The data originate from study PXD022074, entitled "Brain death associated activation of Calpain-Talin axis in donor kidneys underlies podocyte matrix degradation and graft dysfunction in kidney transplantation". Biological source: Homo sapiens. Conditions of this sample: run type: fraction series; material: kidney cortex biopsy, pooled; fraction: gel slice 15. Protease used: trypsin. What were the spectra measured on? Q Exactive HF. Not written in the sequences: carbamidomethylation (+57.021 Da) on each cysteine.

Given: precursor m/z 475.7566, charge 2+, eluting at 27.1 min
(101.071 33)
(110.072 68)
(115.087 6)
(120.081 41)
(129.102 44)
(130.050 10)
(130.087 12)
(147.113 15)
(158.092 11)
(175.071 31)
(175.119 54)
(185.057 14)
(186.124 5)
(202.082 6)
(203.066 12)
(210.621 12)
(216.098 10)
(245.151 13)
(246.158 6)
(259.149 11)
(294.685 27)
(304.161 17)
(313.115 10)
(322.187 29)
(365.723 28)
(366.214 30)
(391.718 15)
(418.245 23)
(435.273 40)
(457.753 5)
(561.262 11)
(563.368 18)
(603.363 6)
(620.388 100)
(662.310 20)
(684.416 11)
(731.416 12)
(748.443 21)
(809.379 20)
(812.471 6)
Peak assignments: imm. Q = 101.071 | imm. F = 120.081 | y1-NH3 = 158.092 | a2 = 175.071 | y1 = 175.119 | b2-H2O = 185.057 | int GK = 186.124 | b2 = 203.066 | int SQ = 216.098 | b3-H2O = 313.115 | y2 = 322.187 | y6-NH3++ = 366.214 | y7++ = 418.245 | y3 = 435.273 | y4 = 563.368 | y5-NH3 = 603.363 | y5 = 620.388 | y6-NH3 = 731.416 | y6 = 748.443
Peptide matches:
* DSQGKLFR, confident
Modifications: none | Precursor error: +0.5 ppm | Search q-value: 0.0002 | Species: Homo sapiens | Measured neutral mass: 949.499 Da